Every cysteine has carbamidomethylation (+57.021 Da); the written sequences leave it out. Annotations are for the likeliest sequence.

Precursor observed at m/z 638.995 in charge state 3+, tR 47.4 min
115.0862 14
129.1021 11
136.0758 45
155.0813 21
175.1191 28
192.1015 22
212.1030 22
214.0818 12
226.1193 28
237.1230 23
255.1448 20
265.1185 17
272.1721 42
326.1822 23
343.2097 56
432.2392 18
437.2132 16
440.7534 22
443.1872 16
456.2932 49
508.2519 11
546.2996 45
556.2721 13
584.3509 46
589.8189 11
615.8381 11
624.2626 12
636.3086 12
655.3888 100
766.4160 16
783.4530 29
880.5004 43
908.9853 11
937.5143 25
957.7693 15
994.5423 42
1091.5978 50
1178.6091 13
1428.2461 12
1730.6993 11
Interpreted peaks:
175.1191  y1 +R
272.1721  y2 +P
343.2097  y3 +A
456.2932  y4 +I
584.3509  y5 +Q
655.3888  y6 +A
783.4530  y7 +Q
880.5004  y8 +P
440.7534  y8^2+
937.5143  y9 +G
994.5423  y10 +G
1091.5978  y11 +P
546.2996  y11^2+
589.8189  y12^2+ +S
265.1185  b2 +YT
624.2626  b7
255.1448  y2-17
326.1822  y3-17
766.4160  y7-17
432.2392  y8-17^2+
237.1230  a2
155.0813  internal-PG
212.1030  internal-PGG
226.1193  internal-PQ
437.2132  internal-PGGPQ
508.2519  internal-PGGPQA
136.0758  Y immonium
Best candidate: YTGSSGALSPGGPQAQIAPR (very strong, 99%)
Bond coverage: 14 of 19
From protein: EMILIN-1 (EMILIN1, Q9Y6C2)
Residues: 32-51
Organism: Homo sapiens
Observed mass: 1913.963 Da
Order not fixed by the main ion series: Y1-T2, G3-A7

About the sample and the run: Species sampled: Homo sapiens. Recorded for this sample: clinical group: histologically normal; time: adult; material: gallbladder; extract: basic reversed-phase peptide fractionation; method: basic reversed-phase fractionation, LTQ Orbitrap Elite; fraction: 05. Acquired with HCD fragmentation.